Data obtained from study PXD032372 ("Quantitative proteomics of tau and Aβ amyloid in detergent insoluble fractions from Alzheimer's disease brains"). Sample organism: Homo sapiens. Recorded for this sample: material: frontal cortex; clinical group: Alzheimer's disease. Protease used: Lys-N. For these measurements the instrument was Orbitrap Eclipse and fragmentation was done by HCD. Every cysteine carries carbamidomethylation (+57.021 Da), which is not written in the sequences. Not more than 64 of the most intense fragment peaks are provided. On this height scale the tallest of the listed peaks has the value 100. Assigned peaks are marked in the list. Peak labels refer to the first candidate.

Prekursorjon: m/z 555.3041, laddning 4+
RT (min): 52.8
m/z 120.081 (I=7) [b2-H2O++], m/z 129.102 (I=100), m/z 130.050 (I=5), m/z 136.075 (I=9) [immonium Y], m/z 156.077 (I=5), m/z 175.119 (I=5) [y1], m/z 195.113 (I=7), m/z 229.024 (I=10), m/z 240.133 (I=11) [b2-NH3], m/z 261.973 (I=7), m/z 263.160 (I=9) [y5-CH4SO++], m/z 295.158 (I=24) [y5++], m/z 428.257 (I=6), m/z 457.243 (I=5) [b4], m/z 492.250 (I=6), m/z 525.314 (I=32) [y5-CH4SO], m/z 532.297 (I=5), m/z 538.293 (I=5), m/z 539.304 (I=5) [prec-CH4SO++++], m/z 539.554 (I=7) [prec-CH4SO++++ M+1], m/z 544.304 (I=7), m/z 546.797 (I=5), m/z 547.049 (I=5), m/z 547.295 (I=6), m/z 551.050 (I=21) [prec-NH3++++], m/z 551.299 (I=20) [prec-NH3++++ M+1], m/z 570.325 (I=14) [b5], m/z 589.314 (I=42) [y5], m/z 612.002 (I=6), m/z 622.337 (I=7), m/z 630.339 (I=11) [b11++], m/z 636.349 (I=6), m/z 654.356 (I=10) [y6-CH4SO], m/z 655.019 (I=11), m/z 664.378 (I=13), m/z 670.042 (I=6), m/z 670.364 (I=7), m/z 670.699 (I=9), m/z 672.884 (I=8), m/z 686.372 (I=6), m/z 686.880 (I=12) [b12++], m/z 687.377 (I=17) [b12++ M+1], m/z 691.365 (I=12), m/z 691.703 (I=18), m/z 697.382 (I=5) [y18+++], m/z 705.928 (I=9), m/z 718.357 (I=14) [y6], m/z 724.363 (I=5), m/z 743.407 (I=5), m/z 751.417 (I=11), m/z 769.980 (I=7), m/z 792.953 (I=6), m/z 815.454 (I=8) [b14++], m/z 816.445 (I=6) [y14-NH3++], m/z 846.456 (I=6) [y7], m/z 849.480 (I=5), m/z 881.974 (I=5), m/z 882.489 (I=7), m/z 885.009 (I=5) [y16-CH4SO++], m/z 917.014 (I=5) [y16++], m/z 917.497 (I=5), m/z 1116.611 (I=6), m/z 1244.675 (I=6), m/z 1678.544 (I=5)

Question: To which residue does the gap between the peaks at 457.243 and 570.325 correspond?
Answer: The gap equals 113.082 and corresponds to leucine or isoleucine (L/I), which has a residue mass of 113.084.

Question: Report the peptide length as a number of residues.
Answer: It has 19 residues.

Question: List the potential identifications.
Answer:
- KQEALVARYEALKEPM(+15.99)VAR [confident]

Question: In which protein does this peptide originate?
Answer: Spectrin alpha chain, non-erythrocytic 1 (SPTAN1, Q13813), residues 758 to 776.

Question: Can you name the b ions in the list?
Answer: b4, b5, b11, b12 and b14.